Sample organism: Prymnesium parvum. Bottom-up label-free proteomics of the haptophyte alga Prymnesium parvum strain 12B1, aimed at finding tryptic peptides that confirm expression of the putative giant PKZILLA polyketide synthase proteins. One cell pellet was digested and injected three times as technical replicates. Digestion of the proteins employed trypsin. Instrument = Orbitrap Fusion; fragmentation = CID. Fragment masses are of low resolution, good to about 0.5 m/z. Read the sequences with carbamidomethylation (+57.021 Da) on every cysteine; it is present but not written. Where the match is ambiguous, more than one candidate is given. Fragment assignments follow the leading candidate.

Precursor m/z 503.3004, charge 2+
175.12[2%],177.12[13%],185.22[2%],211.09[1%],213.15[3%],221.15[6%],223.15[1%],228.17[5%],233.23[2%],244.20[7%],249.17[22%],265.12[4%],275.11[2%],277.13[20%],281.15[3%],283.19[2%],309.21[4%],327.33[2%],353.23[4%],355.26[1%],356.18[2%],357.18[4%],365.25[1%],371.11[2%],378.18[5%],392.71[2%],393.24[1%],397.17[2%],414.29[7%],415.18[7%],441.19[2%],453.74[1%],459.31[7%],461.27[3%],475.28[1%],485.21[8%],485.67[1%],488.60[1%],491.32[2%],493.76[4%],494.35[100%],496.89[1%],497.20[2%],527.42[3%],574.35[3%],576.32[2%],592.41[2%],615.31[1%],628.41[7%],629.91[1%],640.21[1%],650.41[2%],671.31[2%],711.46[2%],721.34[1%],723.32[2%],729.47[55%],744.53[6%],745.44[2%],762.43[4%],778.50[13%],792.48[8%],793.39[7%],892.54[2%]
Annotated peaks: 244.20 -> y2; 357.18 -> y3; 414.29 -> y4; 527.42 -> y5; 628.41 -> y6; 729.47 -> y7; 277.13 -> b2; 378.18 -> b3; 762.43 -> b7; 461.27 -> b4-H2O; 574.35 -> b5-H2O; 744.53 -> b7-H2O; 249.17 -> a2; 494.35 -> parent-H2O 2+; 745.44 -> b7-H2O iso1
Candidates:
1. LYTTIGLPK - 99%
Modified residues: none
Monoisotopic mass: 1004.5906 Da
Error: -4.4 ppm
Share of listed intensity explained: 62%
Bond coverage: 6 of 8
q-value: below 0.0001
Neutral mass: 1004.586 Da
Order not fixed by the main ion series: L1-Y2, P8-K9